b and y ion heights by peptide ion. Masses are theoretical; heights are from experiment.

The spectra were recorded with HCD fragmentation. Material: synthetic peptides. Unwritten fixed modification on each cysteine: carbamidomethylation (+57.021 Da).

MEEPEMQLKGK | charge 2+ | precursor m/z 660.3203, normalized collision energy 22
147.113   42 = y_1
204.134   137 = y_2
261.090   563 = b_2
332.229   60 = y_3
390.133   560 = b_3
445.313   48 = y_4
465.758   274 = y_8²⁺
487.186   22 = b_4
530.279   494 = y_9²⁺
573.372   37 = y_5
594.800   139 = y_10²⁺
616.228   38 = b_5
704.412   52 = y_6
747.269   25 = b_6
833.455   22 = y_7
875.327   32 = b_7
930.508   1000 = y_8
988.411   81 = b_8
1059.550   259 = y_9
1116.506   39 = b_9
1173.528   20 = b_10
1188.593   72 = y_10

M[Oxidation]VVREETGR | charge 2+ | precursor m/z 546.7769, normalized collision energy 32
175.119   1000 = y_1
232.140   174 = y_2
247.111   232 = b_2
316.165   134 = b_5²⁺
333.188   848 = y_3
346.180   250 = b_3
462.231   244 = y_4
473.259   249 = y_8²⁺
591.273   358 = y_5
760.366   242 = b_6

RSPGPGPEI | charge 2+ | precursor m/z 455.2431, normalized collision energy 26
132.102   246 = y_1
244.140   171 = b_2
248.137   8 = b_5²⁺
261.145   7 = y_2
276.648   127 = b_6²⁺
325.174   239 = b_7²⁺
341.193   15 = b_3
358.197   195 = y_3
389.696   209 = b_8²⁺
398.215   269 = b_4
415.219   20 = y_4
495.267   47 = b_5
512.271   110 = y_5
552.289   1000 = b_6
569.293   19 = y_6
649.342   12 = b_7
666.346   119 = y_7
753.378   4 = y_8
778.384   731 = b_8

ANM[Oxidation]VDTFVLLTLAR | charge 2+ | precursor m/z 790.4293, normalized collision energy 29
175.119   68 = y_1
186.087   162 = b_2
246.156   113 = y_2
333.123   768 = b_3
359.240   159 = y_3
432.191   185 = b_4
460.288   425 = y_4
547.218   97 = b_5
573.372   344 = y_5
648.266   61 = b_6
686.456   507 = y_6
697.889   118 = y_12²⁺
754.911   34 = y_13²⁺
785.524   476 = y_7
795.334   64 = b_7
894.403   52 = b_8
932.593   381 = y_8
1007.487   34 = b_9
1033.641   379 = y_9
1120.571   18 = b_10
1148.667   1000 = y_10
1221.618   10 = b_11
1247.736   485 = y_11
1394.771   40 = y_12

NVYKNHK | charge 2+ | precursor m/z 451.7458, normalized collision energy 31
147.113   144 = y_1
214.119   339 = b_2
284.172   176 = y_2
345.190   135 = y_5²⁺
377.182   59 = b_3
378.693   11 = b_6²⁺
394.724   142 = y_6²⁺
398.215   234 = y_3
505.277   13 = b_4
526.310   178 = y_4
619.320   42 = b_5
689.373   1000 = y_5
756.379   47 = b_6
788.441   53 = y_6

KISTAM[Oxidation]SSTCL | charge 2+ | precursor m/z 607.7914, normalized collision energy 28
132.102   223 = y_1
242.186   84 = b_2
292.133   1000 = y_2
324.673   48 = b_6²⁺
329.218   69 = b_3
368.189   66 = b_7²⁺
393.180   133 = y_3
411.705   27 = b_8²⁺
430.266   56 = b_4
462.229   33 = b_9²⁺
480.212   31 = y_4
501.303   103 = b_5
542.244   36 = b_10²⁺
567.244   86 = y_5
648.339   147 = b_6
714.280   52 = y_6
735.371   227 = b_7
785.317   39 = y_7
822.403   188 = b_8
886.365   20 = y_8
923.450   479 = b_9
973.396   34 = y_9
1083.481   168 = b_10

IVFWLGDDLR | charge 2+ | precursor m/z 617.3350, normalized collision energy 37
175.119   157 = y_1
213.160   483 = b_2
288.203   1000 = y_2
360.228   92 = b_3
403.230   209 = y_3
437.725   4 = y_7²⁺
546.307   32 = b_4
575.278   486 = y_5
659.392   8 = b_5
688.362   623 = y_6
874.442   367 = y_7
1021.510   515 = y_8
1120.579   57 = y_9

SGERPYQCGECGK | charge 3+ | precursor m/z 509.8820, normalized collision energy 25
145.061   223 = b_2
147.113   144 = y_1
204.134   57 = y_2
274.103   59 = b_3
345.664   138 = b_6²⁺
355.633   264 = y_6²⁺
364.165   145 = y_3
409.693   746 = b_7²⁺
419.663   89 = y_7²⁺
430.204   149 = b_4
489.709   194 = b_8²⁺
493.208   102 = y_4
527.257   90 = b_5
549.721   84 = y_9²⁺
550.229   841 = y_5
627.771   349 = y_10²⁺
690.321   492 = b_6
692.293   454 = y_11²⁺
710.260   1000 = y_6
720.803   612 = y_12²⁺
818.379   282 = b_7
838.318   74 = y_7

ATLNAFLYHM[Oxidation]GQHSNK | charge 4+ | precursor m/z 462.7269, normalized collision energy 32
147.113   494 = y_1
173.092   786 = b_2
243.127   36 = y_4²⁺
261.156   358 = y_2
348.188   444 = y_3
373.166   29 = y_9³⁺
400.219   45 = b_4
409.185   81 = y_7²⁺
410.861   64 = y_10³⁺
459.884   79 = y_11³⁺
471.256   104 = b_5
477.714   807 = y_8²⁺
483.563   109 = y_12³⁺
485.247   258 = y_4
559.246   1000 = y_9²⁺
613.305   71 = y_5
615.788   934 = y_10²⁺
670.327   425 = y_6
689.322   770 = y_11²⁺
724.841   551 = y_12²⁺
750.856   53 = b_13²⁺
781.862   571 = y_13²⁺
817.362   297 = y_7
954.421   251 = y_8
1117.484   186 = y_9
1230.568   48 = y_10

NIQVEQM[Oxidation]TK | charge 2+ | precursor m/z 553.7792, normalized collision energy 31
147.113   50 = y_1
228.134   519 = b_2
248.160   90 = y_2
326.652   29 = y_5²⁺
356.193   370 = b_3
395.196   178 = y_3
440.216   67 = y_7²⁺
455.261   53 = b_4
496.758   17 = y_8²⁺
523.254   220 = y_4
652.297   602 = y_5
751.365   854 = y_6
879.424   1000 = y_7

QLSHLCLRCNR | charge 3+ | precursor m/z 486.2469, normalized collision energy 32
175.119   76 = y_1
225.100   72 = y_3²⁺
242.150   23 = b_2
289.162   15 = y_2
303.150   10 = y_4²⁺
329.182   6 = b_3
359.693   23 = y_5²⁺
439.708   194 = y_6²⁺
466.241   17 = b_4
496.250   457 = y_7²⁺
564.779   271 = y_8²⁺
605.294   9 = y_4
608.295   1000 = y_9²⁺
641.811   22 = b_10²⁺
664.837   118 = y_10²⁺
878.408   6 = y_6

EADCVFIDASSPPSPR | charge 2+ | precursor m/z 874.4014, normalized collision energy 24
175.119   6 = y_1
201.087   11 = b_2
272.172   126 = y_2
316.114   36 = b_3
359.204   18 = y_3
456.257   45 = y_4
476.145   99 = b_4
553.309   1000 = y_5
575.213   244 = b_5
587.299   4 = y_11²⁺
636.833   4 = y_12²⁺
640.341   263 = y_6
716.848   23 = y_13²⁺
722.281   211 = b_6
727.373   250 = y_7
774.362   11 = y_14²⁺
798.410   215 = y_8
835.365   176 = b_7
913.437   733 = y_9
950.392   69 = b_8
1021.430   95 = b_9
1026.521   446 = y_10
1108.462   40 = b_10
1173.590   757 = y_11
1195.494   59 = b_11
1272.658   107 = y_12
1432.689   17 = y_13

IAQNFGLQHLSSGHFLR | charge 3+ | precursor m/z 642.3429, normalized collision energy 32
175.119   742 = y_1
185.128   535 = b_2
435.271   130 = y_3
527.283   230 = y_9²⁺
629.352   127 = y_5
676.365   760 = y_12²⁺
716.384   260 = y_6
749.899   443 = y_13²⁺
803.416   1000 = y_7
806.921   574 = y_14²⁺
870.950   283 = y_15²⁺
875.955   399 = b_16²⁺
906.469   550 = y_16²⁺
916.500   633 = y_8
1053.559   541 = y_9
1181.617   237 = y_10
1351.723   166 = y_12